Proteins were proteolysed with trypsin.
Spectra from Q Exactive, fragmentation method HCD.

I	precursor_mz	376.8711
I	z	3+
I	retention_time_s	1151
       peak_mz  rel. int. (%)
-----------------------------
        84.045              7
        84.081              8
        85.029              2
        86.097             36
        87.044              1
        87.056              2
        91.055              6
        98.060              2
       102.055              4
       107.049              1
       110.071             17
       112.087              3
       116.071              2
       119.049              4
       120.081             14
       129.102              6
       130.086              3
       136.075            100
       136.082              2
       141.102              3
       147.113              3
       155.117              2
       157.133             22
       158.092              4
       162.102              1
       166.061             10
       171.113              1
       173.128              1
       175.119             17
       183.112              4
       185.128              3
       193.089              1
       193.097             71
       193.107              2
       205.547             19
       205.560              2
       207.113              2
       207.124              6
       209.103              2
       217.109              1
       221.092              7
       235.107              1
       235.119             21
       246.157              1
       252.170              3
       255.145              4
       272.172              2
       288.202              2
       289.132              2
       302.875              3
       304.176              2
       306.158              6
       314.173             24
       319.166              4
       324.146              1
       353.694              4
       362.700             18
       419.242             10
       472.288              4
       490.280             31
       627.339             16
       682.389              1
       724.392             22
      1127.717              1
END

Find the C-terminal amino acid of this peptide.
Arginine, R.

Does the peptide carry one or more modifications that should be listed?
No modifications to list.

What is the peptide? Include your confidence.
GYALPHAIMR
Probability: 99%

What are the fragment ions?
136.075: Imm-Y | 193.097: a2+ | 86.097: Imm-L/I | 490.280: y4+ | 314.173: y5++ | 724.392: y6+ | 157.133: int AL-CO | 235.119: int PH | 362.700: y6++ | 175.119: y1+ | 110.071: Imm-H | 627.339: y5+ | 419.242: y3+ | 221.092: b2+ | 306.158: y2+ | 207.124: int PH-CO | 158.092: y1-NH3+ | 185.128: int AL | 112.087: Imm-R-NH3 | 209.103: int HA | 207.113: int YA-CO | 289.132: y2-NH3+ | 235.107: int YA

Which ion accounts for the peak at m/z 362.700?
m/z: 362.700 | Ion: y6++ | Description: the last 6 residues (PHAIMR), charge 2+

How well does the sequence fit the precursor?
Calculated m/z: 376.8709; error: +0.4 ppm.

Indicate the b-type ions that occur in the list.
b2.

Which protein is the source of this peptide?
Actin, alpha skeletal muscle (Acta1, P68134), residues 170 to 179 (other genes whose proteins hold it: 4).